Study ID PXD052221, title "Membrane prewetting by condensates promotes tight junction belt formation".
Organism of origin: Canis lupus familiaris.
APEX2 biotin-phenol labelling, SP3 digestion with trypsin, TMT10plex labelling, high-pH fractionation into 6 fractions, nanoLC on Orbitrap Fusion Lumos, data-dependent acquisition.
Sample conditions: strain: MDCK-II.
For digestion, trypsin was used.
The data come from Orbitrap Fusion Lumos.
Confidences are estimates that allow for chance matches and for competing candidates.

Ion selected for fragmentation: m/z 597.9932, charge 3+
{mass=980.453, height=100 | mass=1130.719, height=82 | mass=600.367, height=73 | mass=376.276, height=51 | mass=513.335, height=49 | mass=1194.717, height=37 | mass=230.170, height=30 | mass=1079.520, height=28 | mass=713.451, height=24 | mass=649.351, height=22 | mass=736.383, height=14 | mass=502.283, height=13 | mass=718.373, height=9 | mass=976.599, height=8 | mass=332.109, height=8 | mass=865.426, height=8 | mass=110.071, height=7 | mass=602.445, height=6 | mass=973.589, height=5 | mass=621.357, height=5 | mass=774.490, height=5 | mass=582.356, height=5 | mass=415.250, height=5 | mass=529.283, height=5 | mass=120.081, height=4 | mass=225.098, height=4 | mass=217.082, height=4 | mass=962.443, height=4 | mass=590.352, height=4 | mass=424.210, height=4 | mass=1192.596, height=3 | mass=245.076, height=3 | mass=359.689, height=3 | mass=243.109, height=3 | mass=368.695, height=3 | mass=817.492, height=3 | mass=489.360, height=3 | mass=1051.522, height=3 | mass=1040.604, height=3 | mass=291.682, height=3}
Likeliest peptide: (tmt)-QGSFSEDVISHK(tmt) [99%]
Modifications: a TMT 6/10/11-plex tag on the N-terminus and a TMT 6/10/11-plex tag on K12
Bonds covered: 10 of 11
Measured neutral mass: 1790.958 Da
Residues whose order the peaks leave open: Q1-G2
Peaks accounted for: imm. H 110.07; imm. F 120.08; int SE 217.08; int SH 225.10; intact tag 230.17; int ED 245.08; y(3)-18^2 291.68; int SED 332.11; y(1) 376.28; b(2) 415.25; b(3) 502.28; y(2) 513.34; y(3)-18 582.36; y(3) 600.37; a(4) 621.36; b(4) 649.35; y(4) 713.45; b(5)-18 718.37; b(5) 736.38; b(6) 865.43; b(7)-18 962.44; b(7) 980.45; a(8) 1051.52; b(8) 1079.52; b(9) 1192.60